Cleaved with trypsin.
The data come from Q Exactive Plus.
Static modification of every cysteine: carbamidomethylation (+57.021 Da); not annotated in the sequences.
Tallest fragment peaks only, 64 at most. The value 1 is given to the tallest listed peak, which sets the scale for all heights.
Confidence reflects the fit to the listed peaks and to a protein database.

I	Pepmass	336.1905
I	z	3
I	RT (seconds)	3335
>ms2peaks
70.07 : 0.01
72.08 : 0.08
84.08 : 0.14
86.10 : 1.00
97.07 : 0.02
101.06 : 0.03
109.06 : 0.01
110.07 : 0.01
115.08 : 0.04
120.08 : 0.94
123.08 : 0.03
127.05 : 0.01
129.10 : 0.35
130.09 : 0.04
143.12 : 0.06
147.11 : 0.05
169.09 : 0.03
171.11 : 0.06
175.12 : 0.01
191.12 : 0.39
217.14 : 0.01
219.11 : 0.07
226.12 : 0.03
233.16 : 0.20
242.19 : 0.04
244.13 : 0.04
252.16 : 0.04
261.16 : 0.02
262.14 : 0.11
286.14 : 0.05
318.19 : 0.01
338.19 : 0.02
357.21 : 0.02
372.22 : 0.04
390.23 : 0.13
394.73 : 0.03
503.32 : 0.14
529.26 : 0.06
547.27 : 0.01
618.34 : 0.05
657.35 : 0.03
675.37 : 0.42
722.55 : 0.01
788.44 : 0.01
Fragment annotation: 147.11 y1, 262.14 y2, 390.23 y3, 503.32 y4, 252.16 y4++, 618.34 y5, 675.37 y6, 338.19 y6++, 788.44 y7, 394.73 y7++, 219.11 b2, 129.10 y1-H2O, 130.09 y1-NH3, 244.13 y2-H2O, 372.22 y3-H2O, 657.35 y6-H2O, 191.12 a2, 143.12 int. IG-CO, 171.11 int. IG, 233.16 int. FI-CO, 242.19 int. IK, 261.16 int. FI, 286.14 int. IGD, 357.21 int. DIK, 84.08 immonium K-NH3, 86.10 immonium L/I, 120.08 immonium F
First choice: AFIGDIKDK (very strong)
Modifications: none
Elemental formula: C46H75N11O14
Calculated monoisotopic mass: 1005.5495 Da
Order not shown by the fragments: A1-F2